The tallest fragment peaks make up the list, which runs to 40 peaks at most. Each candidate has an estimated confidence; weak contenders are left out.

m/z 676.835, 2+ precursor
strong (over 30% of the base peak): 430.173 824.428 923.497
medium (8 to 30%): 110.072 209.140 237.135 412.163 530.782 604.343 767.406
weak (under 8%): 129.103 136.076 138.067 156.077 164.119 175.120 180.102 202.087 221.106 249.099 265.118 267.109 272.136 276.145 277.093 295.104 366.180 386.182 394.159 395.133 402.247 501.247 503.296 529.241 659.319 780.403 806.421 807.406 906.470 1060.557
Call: YEHVGYTTLNR 0.99
Modifications: none; Molecular formula: C60H89N17O19; Backbone bonds with an ion: 8 of 10; Protein's organism: Homo sapiens; Observed mass: 1351.655 Da
Identified fragments: 110.072 -> Imm-H; 136.076 -> Imm-Y; 175.120 -> y1; 209.140 -> int(HV-CO); 237.135 -> int(HV); 249.099 -> int(EH-H2O); 265.118 -> a2; 267.109 -> int(EH); 272.136 -> y2-NH3; 366.180 -> int(EHV); 402.247 -> y3; 412.163 -> b3-H2O; 430.173 -> b3; 501.247 -> a4; 503.296 -> y4; 529.241 -> b4; 530.782 -> y9^2; 604.343 -> y5; 767.406 -> y6; 806.421 -> y7-H2O; 807.406 -> y7-NH3; 824.428 -> y7; 906.470 -> y8-NH3; 923.497 -> y8; 1060.557 -> y9

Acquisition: The origin of the sample is Homo sapiens. Method used for fragmentation: HCD.